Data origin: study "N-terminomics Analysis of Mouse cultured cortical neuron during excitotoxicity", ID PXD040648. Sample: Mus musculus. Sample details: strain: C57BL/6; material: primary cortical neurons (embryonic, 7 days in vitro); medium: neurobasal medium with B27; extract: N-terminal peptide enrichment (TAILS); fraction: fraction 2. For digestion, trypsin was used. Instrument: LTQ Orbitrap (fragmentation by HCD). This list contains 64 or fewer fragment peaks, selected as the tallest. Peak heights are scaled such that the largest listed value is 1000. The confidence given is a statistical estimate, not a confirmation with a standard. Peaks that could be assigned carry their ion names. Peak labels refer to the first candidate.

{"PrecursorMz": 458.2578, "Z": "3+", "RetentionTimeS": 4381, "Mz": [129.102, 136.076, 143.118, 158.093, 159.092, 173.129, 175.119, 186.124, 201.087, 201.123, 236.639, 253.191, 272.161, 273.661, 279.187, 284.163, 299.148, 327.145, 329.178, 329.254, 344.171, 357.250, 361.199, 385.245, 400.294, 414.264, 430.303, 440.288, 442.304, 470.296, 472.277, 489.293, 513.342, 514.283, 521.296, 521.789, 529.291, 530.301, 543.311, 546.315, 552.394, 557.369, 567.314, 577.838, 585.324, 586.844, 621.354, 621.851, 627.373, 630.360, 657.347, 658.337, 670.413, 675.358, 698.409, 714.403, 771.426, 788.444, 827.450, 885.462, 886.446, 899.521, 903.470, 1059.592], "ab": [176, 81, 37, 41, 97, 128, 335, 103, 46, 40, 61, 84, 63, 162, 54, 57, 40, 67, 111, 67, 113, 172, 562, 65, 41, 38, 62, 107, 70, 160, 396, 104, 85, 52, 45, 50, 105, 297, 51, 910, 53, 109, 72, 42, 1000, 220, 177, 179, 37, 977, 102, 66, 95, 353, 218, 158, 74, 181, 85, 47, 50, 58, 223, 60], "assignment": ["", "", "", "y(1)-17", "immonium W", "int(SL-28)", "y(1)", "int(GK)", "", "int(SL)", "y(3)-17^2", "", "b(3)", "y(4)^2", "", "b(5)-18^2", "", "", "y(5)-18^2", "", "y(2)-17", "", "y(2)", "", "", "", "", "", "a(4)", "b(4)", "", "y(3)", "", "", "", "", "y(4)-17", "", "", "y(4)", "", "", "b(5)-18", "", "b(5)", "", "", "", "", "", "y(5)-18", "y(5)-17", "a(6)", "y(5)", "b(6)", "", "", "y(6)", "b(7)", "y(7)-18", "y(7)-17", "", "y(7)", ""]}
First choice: ASLK[+70.0419]DLEGKWR - long shot
Neutral mass: 1371.752 Da